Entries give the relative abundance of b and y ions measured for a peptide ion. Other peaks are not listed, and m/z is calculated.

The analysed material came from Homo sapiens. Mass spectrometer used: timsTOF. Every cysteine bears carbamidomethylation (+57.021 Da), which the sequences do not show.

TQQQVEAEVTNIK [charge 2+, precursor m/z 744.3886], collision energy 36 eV
mass=774.436, h=100, annotation=y7
mass=903.478, h=57, annotation=y8
mass=1002.547, h=50, annotation=y9
mass=475.287, h=48, annotation=y4
mass=486.231, h=35, annotation=b4
mass=703.398, h=35, annotation=y6
mass=1013.490, h=33, annotation=b9
mass=230.114, h=27, annotation=b2
mass=574.356, h=26, annotation=y5
mass=358.172, h=25, annotation=b3
mass=1130.605, h=24, annotation=y10
mass=585.299, h=24, annotation=b5
mass=914.421, h=24, annotation=b8
mass=1114.537, h=24, annotation=b10
mass=260.197, h=23, annotation=y2
mass=714.342, h=22, annotation=b6
mass=1228.580, h=21, annotation=b11
mass=374.240, h=21, annotation=y3
mass=785.379, h=17, annotation=b7
mass=1258.664, h=16, annotation=y11

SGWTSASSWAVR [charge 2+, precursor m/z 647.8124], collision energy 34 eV
mass=863.437, h=100, annotation=y8
mass=331.140, h=43, annotation=b3
mass=705.368, h=42, annotation=y6
mass=618.336, h=40, annotation=y5
mass=776.405, h=37, annotation=y7
mass=432.188, h=30, annotation=b4
mass=1021.437, h=24, annotation=b10
mass=590.257, h=24, annotation=b6
mass=1150.564, h=20, annotation=y10
mass=531.304, h=17, annotation=y4
mass=519.220, h=16, annotation=b5
mass=677.289, h=14, annotation=b7
mass=274.187, h=14, annotation=y2
mass=345.224, h=10, annotation=y3
mass=964.485, h=9, annotation=y9
mass=764.321, h=9, annotation=b8

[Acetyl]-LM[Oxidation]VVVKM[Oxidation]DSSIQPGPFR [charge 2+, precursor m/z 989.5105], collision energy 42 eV
mass=501.274, h=100, annotation=b4
mass=402.206, h=80, annotation=b3
mass=322.187, h=69, annotation=y2
mass=701.373, h=63, annotation=y6
mass=990.500, h=50, annotation=b8
mass=600.343, h=50, annotation=b5
mass=476.262, h=42, annotation=y4
mass=1576.815, h=37, annotation=y14
mass=1277.648, h=30, annotation=b11
mass=1656.833, h=21, annotation=b15
mass=1477.747, h=20, annotation=y13

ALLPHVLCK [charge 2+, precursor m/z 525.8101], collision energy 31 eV
mass=753.408, h=100, annotation=y6
mass=519.296, h=31, annotation=y4
mass=866.492, h=20, annotation=y7
mass=656.355, h=18, annotation=y5
mass=631.393, h=16, annotation=b6
mass=307.143, h=15, annotation=y2
mass=532.324, h=9, annotation=b5
mass=420.228, h=5, annotation=y3
mass=298.213, h=4, annotation=b3
mass=904.507, h=3, annotation=b8

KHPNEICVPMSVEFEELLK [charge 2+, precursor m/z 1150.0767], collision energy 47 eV
mass=1321.671, h=100, annotation=y11
mass=978.483, h=64, annotation=b8
mass=778.435, h=51, annotation=y6
mass=1392.676, h=47, annotation=b12
mass=719.383, h=45, annotation=b6

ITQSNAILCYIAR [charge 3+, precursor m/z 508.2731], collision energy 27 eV
mass=795.418, h=100, annotation=y6
mass=682.334, h=78, annotation=y5
mass=728.394, h=53, annotation=b7
mass=979.539, h=42, annotation=y8
mass=544.273, h=41, annotation=b5
mass=615.310, h=41, annotation=b6
mass=359.240, h=37, annotation=y3
mass=522.303, h=35, annotation=y4

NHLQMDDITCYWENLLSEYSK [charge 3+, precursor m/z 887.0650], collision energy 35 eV
mass=613.283, h=100, annotation=y5
mass=716.343, h=68, annotation=y11^2
mass=854.346, h=61, annotation=b7
mass=1023.956, h=57, annotation=b16^2
mass=614.758, h=56, annotation=b10^2
mass=967.430, h=50, annotation=b8
mass=796.359, h=49, annotation=y12^2
mass=634.812, h=48, annotation=y10^2
mass=624.292, h=45, annotation=b5
mass=534.743, h=42, annotation=b9^2
mass=953.494, h=37, annotation=y8
mass=726.367, h=36, annotation=y6
mass=1082.536, h=35, annotation=y9
mass=397.208, h=30, annotation=y3
mass=1067.472, h=29, annotation=b17^2
mass=910.872, h=26, annotation=b14^2
mass=526.251, h=25, annotation=y4
mass=1391.572, h=24, annotation=b11
mass=1213.525, h=24, annotation=b19^2
mass=967.414, h=20, annotation=b15^2
mass=839.451, h=18, annotation=y7

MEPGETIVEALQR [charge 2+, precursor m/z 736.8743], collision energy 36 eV
mass=715.410, h=100, annotation=y6
mass=616.341, h=70, annotation=y5
mass=544.207, h=65, annotation=b5
mass=487.299, h=49, annotation=y4
mass=416.262, h=43, annotation=y3
mass=645.255, h=40, annotation=b6
mass=1115.605, h=38, annotation=y10
mass=828.494, h=36, annotation=y7
mass=261.090, h=31, annotation=b2
mass=1170.571, h=30, annotation=b11
mass=1212.658, h=25, annotation=y11
mass=1058.584, h=22, annotation=y9
mass=929.541, h=20, annotation=y8

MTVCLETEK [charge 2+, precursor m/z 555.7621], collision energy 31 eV
mass=779.360, h=100, annotation=y6
mass=878.429, h=41, annotation=y7
mass=377.203, h=36, annotation=y3
mass=506.246, h=33, annotation=y4
mass=492.194, h=32, annotation=b4
mass=619.330, h=29, annotation=y5
mass=276.155, h=25, annotation=y2
mass=979.477, h=19, annotation=y8
mass=233.095, h=17, annotation=b2
mass=964.411, h=13, annotation=b8
mass=332.164, h=12, annotation=b3
mass=835.369, h=6, annotation=b7